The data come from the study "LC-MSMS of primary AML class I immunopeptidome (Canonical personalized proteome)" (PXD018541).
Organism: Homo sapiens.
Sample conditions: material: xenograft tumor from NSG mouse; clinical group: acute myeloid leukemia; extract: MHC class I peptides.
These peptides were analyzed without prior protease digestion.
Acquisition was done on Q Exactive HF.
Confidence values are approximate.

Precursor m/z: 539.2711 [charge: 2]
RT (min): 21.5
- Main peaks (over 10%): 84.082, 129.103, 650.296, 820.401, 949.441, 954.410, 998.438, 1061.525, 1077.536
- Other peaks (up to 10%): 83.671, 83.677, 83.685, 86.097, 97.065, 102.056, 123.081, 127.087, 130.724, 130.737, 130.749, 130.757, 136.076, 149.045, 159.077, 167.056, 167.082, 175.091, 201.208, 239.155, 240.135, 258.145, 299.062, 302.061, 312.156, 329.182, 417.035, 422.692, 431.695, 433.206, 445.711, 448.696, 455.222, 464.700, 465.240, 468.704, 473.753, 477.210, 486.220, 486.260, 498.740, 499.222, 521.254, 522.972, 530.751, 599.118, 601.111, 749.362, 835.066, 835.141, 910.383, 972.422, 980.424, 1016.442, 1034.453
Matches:
  KEAVESQRM | secure
PTMs: none
Elemental formula: C43H76N14O16S
Theoretical neutral mass: 1076.5284 Da
Precursor mass error: -0.7 ppm
Explained intensity: 47%
Source protein: Alpha-taxilin (TXLNA, P40222)
Location: 364-372
Protein's organism: Homo sapiens
Measured neutral mass: 1076.528 Da
Order taken from the database: S6-M9
Ions assigned:
- immonium K-NH3, 84.082
- immonium E, 102.056
- b2-H2O+, 240.135
- b2+, 258.145
- b3-NH3+, 312.156
- b3+, 329.182
- y4+, 521.254
- y5+, 650.296
- y6+, 749.362
- y7+, 820.401
- y8+, 949.441
- p+, 1077.536